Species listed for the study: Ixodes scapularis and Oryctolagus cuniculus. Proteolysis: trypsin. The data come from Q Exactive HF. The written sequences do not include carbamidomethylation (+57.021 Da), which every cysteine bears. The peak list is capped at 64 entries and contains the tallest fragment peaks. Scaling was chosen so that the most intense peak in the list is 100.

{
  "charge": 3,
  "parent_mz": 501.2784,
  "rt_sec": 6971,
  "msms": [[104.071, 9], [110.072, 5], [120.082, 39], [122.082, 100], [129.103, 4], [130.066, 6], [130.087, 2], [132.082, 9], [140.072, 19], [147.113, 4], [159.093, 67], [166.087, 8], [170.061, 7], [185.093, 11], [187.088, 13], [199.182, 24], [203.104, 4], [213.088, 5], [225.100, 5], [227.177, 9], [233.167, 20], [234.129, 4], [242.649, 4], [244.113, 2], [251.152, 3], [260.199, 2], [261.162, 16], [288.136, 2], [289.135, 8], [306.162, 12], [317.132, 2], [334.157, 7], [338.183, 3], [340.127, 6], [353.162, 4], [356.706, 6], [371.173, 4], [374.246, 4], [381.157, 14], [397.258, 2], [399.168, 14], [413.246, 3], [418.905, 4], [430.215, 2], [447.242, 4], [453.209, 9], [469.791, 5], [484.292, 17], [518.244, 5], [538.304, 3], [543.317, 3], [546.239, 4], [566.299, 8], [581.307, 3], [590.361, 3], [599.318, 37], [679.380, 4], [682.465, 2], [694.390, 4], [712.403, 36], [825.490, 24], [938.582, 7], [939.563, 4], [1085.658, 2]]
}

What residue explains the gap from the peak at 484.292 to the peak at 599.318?
Delta = 115.026; match: aspartate (D) (residue mass 115.027).

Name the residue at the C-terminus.
Lysine, i.e. K.

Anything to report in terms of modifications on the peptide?
No, none to report.

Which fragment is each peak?
  147.11 y1 +K
  260.20 y2 +L
  397.26 y3 +H
  484.29 y4 +S
  242.65 y4++
  599.32 y5 +D
  712.40 y6 +L
  356.71 y6++
  825.49 y7 +L
  413.25 y7++
  938.58 y8 +L
  469.79 y8++
  129.10 y1-H2O
  130.09 y1-NH3
  581.31 y5-H2O
  694.39 y6-H2O
  213.09 b2-H2O
  399.17 b3-H2O
  546.24 b4-H2O
  203.10 a2
  199.18 int. LL-CO
  225.10 int. SH
  227.18 int. LL
  233.17 int. FL-CO
  251.15 int. HL
  261.16 int. FL
  288.14 int. TW
  306.16 int. WF-CO
  334.16 int. WF
  338.18 int. SHL
  340.13 int. DSH
  374.25 int. FLL
  447.24 int. WFL
  453.21 int. LDSH
  110.07 imm(H)
  120.08 imm(F)
  159.09 imm(W)

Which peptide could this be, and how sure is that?
ETWFLLLDSHLK, very high, 99%

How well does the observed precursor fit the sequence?
The calculated m/z comes out at 501.2732, for an error of +10.4 ppm.